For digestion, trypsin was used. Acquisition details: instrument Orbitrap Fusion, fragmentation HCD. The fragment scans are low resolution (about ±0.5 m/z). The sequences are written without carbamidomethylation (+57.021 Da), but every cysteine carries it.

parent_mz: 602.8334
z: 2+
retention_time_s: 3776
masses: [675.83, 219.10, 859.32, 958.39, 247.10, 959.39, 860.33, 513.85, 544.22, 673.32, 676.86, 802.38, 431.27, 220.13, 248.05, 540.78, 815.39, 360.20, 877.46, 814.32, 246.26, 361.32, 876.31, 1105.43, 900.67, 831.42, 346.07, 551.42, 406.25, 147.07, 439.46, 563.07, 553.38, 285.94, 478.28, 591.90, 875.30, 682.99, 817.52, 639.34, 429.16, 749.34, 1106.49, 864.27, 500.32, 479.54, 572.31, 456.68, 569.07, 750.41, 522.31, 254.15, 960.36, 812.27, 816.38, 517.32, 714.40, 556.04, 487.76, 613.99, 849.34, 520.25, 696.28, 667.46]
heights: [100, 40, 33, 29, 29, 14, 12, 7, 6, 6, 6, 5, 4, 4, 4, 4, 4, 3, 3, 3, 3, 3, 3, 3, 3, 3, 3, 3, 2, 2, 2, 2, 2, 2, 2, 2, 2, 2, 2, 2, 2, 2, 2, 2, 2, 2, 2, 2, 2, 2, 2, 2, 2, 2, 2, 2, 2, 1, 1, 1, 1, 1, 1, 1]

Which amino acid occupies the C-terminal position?
Lysine, symbol K.

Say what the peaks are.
{"147.07": "y_1 +K", "246.26": "y_2 +V", "360.20": "y_3 +N", "431.27": "y_4 +A", "673.32": "y_6 +EL", "802.38": "y_7 +E", "859.32": "y_8 +G", "958.39": "y_9 +V", "1105.43": "y_10 +F", "553.38": "y_10^2", "247.10": "b_2 +VF", "346.07": "b_3 +V", "219.10": "a_2", "860.33": "y_8+i", "1106.49": "y_10+i"}

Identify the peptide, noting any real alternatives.
VFVGEELANVK, probability 0.99

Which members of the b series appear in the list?
b2 and b3.